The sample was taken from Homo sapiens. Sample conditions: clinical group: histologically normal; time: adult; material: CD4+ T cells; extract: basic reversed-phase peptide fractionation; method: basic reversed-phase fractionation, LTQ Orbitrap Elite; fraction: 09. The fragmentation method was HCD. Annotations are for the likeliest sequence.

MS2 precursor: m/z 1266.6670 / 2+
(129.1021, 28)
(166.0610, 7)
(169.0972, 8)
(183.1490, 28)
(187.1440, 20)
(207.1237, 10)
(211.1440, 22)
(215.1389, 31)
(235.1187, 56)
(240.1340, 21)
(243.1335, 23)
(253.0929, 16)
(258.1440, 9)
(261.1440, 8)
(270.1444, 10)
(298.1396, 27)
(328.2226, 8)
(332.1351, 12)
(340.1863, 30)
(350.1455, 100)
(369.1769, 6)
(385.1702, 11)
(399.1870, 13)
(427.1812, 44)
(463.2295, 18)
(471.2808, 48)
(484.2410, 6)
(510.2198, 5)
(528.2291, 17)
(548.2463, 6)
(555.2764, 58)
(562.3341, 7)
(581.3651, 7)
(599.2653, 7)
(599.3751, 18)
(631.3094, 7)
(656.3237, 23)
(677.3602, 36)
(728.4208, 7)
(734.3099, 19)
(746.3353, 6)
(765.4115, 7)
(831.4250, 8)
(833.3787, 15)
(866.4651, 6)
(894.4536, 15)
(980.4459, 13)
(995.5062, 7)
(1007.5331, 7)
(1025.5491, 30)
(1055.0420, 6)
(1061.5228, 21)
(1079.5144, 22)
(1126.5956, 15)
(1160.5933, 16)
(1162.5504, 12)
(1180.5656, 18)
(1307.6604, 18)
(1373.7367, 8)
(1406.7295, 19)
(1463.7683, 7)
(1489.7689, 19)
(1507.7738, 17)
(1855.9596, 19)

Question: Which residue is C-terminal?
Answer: L/I = leucine or isoleucine.

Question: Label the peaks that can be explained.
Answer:
350.1455  int(PHD)
555.2764  int(PAEEK)
471.2808  y4
427.1812  int(PAEE)
677.3602  b6
215.1389  b2
340.1863  int(PIE)
1025.5491  y9
298.1396  int(PAE)
243.1335  y2-H2O
1061.5228  b10
187.1440  a2
1406.7295  b13
1855.9596  y17
1489.7689  b14-H2O
599.3751  y5
1307.6604  b12
463.2295  int(LPHD)
1507.7738  b14
1160.5933  b11
1126.5956  y10
399.1870  int(TPAE)
385.1702  int(DPTA)
270.1444  int(PTA)
328.2226  b3
261.1440  y2
1007.5331  y9-H2O
562.3341  b5
581.3651  y5-H2O
728.4208  y6
631.3094  int(PTADVF)
484.2410  int(EEKP)
548.2463  int(PHDPT)

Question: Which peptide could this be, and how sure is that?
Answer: TLLPHDPTADVFVTPAEEKPIEI [secure, 99%]

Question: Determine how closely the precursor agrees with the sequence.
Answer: Computed m/z 1266.6652, giving +1.4 ppm error.

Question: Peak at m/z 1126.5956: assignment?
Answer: m/z 1126.5956 is identified as y10, representing the last 10 residues (TPAEEKPIEI), charge 1+.

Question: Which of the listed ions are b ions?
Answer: b2, b3, b5, b6, b10, b11, b12, b13 and b14.

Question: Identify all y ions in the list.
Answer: y2, y4, y5, y6, y9, y10 and y17.